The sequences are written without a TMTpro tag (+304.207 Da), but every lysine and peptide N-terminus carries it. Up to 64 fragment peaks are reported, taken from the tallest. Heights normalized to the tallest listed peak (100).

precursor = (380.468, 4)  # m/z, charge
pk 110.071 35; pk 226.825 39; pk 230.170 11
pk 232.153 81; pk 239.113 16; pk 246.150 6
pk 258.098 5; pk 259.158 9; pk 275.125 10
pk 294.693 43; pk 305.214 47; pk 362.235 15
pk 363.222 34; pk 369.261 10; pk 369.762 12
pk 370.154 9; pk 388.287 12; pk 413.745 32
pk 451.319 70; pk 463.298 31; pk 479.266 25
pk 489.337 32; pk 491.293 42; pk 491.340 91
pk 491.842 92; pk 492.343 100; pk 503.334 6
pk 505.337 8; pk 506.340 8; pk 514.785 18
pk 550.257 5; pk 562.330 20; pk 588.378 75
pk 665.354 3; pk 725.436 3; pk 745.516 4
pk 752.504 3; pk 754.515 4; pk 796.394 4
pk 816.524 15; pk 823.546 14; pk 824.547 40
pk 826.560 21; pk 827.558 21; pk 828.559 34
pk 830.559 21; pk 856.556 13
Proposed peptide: WAMTHHK
How sure: firm, 99%
Could also be: -
Molecular formula: C57[13C]14H109N15[15N]4O15S
Explained intensity: 39%
Protein match: Uncharacterized protein (Bd1937, Q6MLR9)
Residues: 107-113
Precursor neutral mass: 1517.843 Da
Stretches of unproven order: none
Interpreted peaks: Imm-H 110.071; y2 2+ 294.693; intact tag 305.214; y3 2+ 363.222; internal MTH 370.154; y4 2+ 413.745; y1 451.319; a1 463.298; y5 2+ 479.266; b1 491.293; y6 2+ 514.785; b2 562.330; y2 588.378; y3 725.436

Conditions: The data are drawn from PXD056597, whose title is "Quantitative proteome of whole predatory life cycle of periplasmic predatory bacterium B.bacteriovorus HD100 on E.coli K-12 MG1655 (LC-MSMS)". The sample derives from Bdellovibrio bacteriovorus HD100. Sample details: strain: HD100 and K-12 MG1655; material: cell pellet; genotype: wild type; medium: Ca/HEPES buffer. The peptides come from proteins digested with trypsin. Analysis was carried out on Orbitrap Fusion Lumos.